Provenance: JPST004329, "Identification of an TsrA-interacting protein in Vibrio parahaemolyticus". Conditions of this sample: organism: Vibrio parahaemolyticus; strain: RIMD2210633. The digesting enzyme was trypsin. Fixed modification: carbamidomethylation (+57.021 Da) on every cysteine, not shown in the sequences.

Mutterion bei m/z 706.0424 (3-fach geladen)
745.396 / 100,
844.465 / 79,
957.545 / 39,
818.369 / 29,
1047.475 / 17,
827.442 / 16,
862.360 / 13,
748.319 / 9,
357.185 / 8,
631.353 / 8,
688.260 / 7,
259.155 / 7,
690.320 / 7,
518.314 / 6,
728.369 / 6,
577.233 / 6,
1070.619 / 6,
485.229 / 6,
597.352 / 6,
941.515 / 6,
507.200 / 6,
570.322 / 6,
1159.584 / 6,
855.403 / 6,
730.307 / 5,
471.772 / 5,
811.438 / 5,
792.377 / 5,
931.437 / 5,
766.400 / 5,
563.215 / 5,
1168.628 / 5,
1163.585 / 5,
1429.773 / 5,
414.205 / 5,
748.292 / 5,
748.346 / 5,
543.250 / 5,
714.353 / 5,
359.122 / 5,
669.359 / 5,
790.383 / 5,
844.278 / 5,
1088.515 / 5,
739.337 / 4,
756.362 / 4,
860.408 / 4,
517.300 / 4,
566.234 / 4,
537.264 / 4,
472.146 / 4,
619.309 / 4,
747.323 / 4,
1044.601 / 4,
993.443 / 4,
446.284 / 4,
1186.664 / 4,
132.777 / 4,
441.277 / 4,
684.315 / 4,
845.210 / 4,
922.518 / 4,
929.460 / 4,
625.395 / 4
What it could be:
  AINDEFGAIDILVNNAGITR - almost certain, 99%
Mods: none
Precursor mass error: +4.4 ppm
Backbone bonds with an ion: 12 of 19
Neutral mass: 2115.105 Da
Fragment ions:
m/z 259.155: y5++
m/z 359.122: int NDE
m/z 414.205: b4
m/z 517.300: y5
m/z 543.250: b5
m/z 631.353: y6
m/z 690.320: b6
m/z 728.369: y7-NH3
m/z 730.307: b7-NH3
m/z 745.396: y7
m/z 747.323: b7
m/z 818.369: b8
m/z 827.442: y8-NH3
m/z 844.465: y8
m/z 931.437: b9
m/z 957.545: y9
m/z 1070.619: y10
m/z 1159.584: b11
m/z 1168.628: y11-NH3